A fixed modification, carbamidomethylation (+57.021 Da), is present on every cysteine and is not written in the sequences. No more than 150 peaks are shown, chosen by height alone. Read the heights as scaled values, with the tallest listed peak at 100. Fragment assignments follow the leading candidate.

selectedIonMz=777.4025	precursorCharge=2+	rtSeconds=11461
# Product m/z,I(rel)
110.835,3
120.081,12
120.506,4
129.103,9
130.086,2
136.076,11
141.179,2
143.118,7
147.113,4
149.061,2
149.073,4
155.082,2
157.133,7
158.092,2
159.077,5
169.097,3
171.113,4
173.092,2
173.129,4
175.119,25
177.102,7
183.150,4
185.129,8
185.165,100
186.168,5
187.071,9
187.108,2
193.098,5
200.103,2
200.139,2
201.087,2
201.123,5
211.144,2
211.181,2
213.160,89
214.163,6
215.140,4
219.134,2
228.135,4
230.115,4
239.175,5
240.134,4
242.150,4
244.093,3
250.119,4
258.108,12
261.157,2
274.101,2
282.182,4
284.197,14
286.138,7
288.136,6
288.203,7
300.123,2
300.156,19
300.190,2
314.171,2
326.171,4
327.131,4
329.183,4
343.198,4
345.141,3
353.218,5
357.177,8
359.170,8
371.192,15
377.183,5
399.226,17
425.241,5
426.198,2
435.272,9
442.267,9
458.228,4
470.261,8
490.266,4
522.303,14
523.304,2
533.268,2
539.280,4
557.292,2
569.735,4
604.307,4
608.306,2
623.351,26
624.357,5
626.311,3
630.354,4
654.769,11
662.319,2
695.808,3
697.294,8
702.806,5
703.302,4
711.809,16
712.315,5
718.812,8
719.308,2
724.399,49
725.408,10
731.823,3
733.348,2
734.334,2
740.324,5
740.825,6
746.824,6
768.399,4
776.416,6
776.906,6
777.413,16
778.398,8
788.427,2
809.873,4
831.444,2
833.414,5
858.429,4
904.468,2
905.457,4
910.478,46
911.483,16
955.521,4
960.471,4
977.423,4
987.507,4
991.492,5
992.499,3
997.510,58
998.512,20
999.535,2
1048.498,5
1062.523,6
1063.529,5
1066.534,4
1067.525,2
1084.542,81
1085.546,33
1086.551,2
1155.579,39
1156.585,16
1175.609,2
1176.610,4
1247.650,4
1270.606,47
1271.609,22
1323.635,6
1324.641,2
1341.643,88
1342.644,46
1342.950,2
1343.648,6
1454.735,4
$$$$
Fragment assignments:
  185.165 a2
  213.160 b2
  1341.643 y12
  1084.542 y9
  997.510 y8
  724.399 y6
  1270.606 y11
  1342.644 y12 M+1
  910.478 y7
  1155.579 y10
  1085.546 y9 M+1
  623.351 y5
  175.119 y1
  1271.609 y11 M+1
  998.512 y8 M+1
  300.156 internal LAD
  399.226 b4
  911.483 y7 M+1
  1156.585 y10 M+1
  371.192 internal LADA
  284.197 b3
  522.303 y4
  120.081 Imm-F
  258.108 internal ADA
  725.408 y6 M+1
  435.272 y3
  442.267 a5
  187.071 internal AD
  185.129 internal LA
  470.261 b5
  157.133 internal LA-CO
  288.203 y2
  214.163 b2 M+1
  288.136 internal WT
  1343.648 y12 M+2
  1323.635 y12-H2O
  186.168 a2 M+1
  159.077 internal AS
  624.357 y5 M+1
  539.280 b6-H2O
  768.399 parent-H2O²⁺
  1066.534 y9-H2O
  1454.735 y13
  626.311 b7-H2O
  345.141 internal ADAS
  1086.551 y9 M+2
  662.319 y12-H2O²⁺
  274.101 internal DAS
  1324.641 y12-H2O M+1
  557.292 b6
  158.092 y1-NH3
  523.304 y4 M+1
  261.157 internal FL
Leading candidate: VLADASSWTTSFLR (near certain)
Modifications: none; Formula: C70H108N18O22; Bonds covered: 13 of 13; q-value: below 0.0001

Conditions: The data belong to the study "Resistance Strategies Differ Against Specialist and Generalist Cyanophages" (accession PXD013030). Sample details: organism: Synechococcus; treatment: cyanophage infection. Enzyme used for proteolysis: trypsin. Mass spectrometer Q Exactive, fragmentation HCD.